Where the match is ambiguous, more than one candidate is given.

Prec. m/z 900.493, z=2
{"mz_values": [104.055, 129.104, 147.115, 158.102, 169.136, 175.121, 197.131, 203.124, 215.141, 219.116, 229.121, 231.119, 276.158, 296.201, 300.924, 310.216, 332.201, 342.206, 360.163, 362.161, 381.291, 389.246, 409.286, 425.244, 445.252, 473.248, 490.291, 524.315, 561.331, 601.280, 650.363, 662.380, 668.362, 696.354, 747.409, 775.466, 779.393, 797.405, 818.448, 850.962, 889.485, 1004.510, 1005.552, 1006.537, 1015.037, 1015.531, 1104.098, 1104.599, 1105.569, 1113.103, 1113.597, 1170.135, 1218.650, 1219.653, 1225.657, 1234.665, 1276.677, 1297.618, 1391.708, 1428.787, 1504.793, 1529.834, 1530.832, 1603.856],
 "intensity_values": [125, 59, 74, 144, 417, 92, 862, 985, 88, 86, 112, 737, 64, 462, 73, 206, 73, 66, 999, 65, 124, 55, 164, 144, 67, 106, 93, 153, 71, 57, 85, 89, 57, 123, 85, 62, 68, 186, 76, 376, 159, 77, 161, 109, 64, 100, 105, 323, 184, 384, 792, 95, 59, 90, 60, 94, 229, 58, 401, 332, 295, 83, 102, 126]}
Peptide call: VPVIDGS(fo)VTELTATLEK
Est. probability: 55%
Competing matches: VPVIDGSVT(fo)ELTATLEK (15%); none of these (30%)
The peaks do not settle the modification site.
Peaks accounted for, taking the likeliest candidate: y1-H2O (129.10), y1 (147.12), a2 (169.14), b2 (197.13), y2 (276.16), b3 (296.20), int(PVI) (310.22), a4 (381.29), y3 (389.25), b4 (409.29), int(PVID) (425.24), y4 (490.29), b5 (524.32), y5 (561.33), y6 (662.38), y7 (775.47), y16^2+ (850.96), y9 (1005.55), y11 (1219.65), y12 (1276.68), y13 (1391.71), y14 (1504.79), y15 (1603.86)

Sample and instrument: Conditions of this sample: material: bacterial cells; medium: meat simulation medium; time: exponential growth phase. The peptides come from proteins digested with trypsin. Instrument = Q Exactive HF-X; fragmentation = HCD.